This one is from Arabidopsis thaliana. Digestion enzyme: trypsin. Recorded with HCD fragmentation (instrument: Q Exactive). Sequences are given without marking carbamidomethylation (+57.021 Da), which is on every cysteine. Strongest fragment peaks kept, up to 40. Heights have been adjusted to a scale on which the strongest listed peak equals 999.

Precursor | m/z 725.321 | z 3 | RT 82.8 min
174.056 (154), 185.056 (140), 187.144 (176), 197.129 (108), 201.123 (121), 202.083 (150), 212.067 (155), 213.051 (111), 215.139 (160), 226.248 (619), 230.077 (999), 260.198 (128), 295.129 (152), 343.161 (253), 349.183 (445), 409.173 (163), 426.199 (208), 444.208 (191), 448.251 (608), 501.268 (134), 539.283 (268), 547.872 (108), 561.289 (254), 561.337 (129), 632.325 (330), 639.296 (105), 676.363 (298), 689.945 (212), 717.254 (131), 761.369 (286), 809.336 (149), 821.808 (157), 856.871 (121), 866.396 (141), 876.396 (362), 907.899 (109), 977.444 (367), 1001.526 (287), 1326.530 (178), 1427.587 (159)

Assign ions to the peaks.
  230.077 b2
  977.444 y9
  876.396 y8
  632.325 y6
  761.369 y7
  539.283 b5-H2O
  561.289 y5
  343.161 b3
  426.199 b4-H2O
  444.208 b4
  1326.530 y12
  187.144 int LT-CO
  215.139 int LT
  1427.587 y13
  212.067 b2-H2O
  202.083 a2
  809.336 y14²⁺
  260.198 y2
  856.871 y15-H2O²⁺
  213.051 b2-NH3
  197.129 int LT-H2O

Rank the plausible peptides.
1. DNLTLW(+3.99)TSDM(+15.99)TDEAGDEIK (prob. 90%)

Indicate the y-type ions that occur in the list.
y2, y5, y6, y7, y8, y9, y12, y13 and y14.

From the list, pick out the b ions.
b2, b3 and b4.

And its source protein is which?
14-3-3-like protein GF14 psi (GRF3, P42644), residues 228 to 246 (other genes whose proteins hold it: 1).